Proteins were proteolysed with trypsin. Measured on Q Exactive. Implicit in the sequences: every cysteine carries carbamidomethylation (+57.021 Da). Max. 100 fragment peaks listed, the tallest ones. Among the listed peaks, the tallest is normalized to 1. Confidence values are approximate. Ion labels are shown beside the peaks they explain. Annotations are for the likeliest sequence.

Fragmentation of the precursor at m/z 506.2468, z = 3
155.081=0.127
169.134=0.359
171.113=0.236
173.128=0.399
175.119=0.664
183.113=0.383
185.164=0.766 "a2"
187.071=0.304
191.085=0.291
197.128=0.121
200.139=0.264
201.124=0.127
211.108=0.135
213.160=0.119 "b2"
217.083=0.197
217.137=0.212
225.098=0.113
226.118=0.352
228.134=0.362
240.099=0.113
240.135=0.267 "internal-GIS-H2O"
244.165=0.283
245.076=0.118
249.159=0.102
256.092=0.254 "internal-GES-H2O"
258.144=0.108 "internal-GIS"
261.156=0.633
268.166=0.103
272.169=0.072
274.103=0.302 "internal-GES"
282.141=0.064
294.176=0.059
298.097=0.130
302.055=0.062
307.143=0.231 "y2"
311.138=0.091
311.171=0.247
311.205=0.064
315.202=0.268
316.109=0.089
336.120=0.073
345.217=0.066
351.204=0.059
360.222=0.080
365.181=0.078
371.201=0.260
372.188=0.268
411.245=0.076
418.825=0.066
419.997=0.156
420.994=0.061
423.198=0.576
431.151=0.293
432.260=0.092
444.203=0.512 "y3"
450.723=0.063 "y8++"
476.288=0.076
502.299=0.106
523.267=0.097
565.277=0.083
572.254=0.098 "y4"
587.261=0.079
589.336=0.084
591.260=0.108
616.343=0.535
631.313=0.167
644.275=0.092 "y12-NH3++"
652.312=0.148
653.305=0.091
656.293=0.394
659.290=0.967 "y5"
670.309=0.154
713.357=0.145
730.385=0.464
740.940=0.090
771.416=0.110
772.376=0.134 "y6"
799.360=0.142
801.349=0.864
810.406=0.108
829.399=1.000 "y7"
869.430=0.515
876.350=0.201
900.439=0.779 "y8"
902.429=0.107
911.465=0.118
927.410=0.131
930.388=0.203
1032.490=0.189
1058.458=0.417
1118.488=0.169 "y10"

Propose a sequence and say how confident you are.
VLGESMAGISQHCK (99%)

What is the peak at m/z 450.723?
The ion y8++ gives the peak at m/z 450.723; it corresponds to the last 8 residues (AGISQHCK), charge 2+.

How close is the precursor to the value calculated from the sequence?
The expected m/z is 506.2464, making the error +0.8 ppm.

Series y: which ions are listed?
y2, y3, y4, y5, y6, y7, y8 and y10.